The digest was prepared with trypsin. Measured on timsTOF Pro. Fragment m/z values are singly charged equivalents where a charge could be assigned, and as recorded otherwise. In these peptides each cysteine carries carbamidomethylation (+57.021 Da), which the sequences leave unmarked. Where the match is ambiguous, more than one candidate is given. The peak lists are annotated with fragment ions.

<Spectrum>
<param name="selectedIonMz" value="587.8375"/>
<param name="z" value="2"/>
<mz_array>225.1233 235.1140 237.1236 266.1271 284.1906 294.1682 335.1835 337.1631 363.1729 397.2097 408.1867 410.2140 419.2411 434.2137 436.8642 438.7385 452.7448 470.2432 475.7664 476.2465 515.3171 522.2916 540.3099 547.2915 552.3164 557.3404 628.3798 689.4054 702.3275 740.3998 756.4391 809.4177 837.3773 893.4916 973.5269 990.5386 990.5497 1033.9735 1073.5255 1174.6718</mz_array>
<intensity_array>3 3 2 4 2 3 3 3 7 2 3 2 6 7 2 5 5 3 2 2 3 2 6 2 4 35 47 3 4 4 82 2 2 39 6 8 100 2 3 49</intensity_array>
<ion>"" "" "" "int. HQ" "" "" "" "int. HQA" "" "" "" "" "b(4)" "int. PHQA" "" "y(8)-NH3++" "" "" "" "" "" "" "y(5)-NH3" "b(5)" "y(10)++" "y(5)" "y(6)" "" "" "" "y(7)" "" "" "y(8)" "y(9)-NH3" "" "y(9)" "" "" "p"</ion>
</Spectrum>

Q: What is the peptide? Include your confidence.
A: ALPHQAPLTAR
Certainty: high, 99%
Not ruled out: none close

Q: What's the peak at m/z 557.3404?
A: At m/z 557.3404: y(5), corresponding to the last 5 residues (PLTAR), charge 1+.